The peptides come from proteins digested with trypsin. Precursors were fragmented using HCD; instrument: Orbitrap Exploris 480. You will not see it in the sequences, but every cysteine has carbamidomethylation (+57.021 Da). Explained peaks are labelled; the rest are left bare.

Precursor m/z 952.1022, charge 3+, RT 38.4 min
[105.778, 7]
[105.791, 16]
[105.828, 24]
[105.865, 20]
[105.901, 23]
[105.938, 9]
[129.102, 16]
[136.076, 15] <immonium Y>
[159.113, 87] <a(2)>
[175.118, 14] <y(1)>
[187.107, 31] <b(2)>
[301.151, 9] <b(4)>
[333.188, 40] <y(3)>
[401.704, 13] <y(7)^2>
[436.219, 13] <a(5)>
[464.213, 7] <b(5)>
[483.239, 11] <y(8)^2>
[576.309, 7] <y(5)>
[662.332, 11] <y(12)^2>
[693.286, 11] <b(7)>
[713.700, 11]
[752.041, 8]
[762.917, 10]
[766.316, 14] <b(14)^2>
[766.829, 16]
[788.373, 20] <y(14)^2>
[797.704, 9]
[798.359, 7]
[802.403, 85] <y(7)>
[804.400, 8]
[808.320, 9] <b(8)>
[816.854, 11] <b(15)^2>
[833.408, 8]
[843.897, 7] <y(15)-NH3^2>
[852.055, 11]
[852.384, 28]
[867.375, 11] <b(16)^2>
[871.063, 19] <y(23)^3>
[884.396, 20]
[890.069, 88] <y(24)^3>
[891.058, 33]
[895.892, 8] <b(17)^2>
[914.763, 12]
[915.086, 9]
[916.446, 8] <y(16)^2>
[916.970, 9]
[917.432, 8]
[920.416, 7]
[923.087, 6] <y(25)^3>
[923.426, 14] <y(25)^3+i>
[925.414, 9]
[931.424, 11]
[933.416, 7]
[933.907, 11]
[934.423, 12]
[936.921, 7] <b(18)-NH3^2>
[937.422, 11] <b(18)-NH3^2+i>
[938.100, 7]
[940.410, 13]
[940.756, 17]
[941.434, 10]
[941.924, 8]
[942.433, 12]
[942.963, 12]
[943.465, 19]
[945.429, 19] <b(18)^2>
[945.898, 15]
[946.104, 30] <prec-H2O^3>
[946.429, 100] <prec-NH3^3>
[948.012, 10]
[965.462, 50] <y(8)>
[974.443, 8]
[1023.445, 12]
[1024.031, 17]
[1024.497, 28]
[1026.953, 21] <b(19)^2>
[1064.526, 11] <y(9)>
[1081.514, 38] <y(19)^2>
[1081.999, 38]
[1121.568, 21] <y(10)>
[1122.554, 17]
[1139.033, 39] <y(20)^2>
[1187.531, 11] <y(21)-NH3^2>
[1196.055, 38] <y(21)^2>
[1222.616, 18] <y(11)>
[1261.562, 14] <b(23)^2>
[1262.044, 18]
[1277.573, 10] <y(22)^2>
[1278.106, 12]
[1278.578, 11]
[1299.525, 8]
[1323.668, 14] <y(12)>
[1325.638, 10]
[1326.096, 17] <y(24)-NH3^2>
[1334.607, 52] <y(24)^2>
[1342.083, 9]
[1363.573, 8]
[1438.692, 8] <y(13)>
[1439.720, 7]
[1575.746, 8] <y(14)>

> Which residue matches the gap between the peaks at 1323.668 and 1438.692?
The gap equals 115.024 and corresponds to aspartate (D), which has a residue mass of 115.027.

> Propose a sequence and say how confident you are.
SVGGYNDDTNKQHDTTGVYPEKDTGR (99%)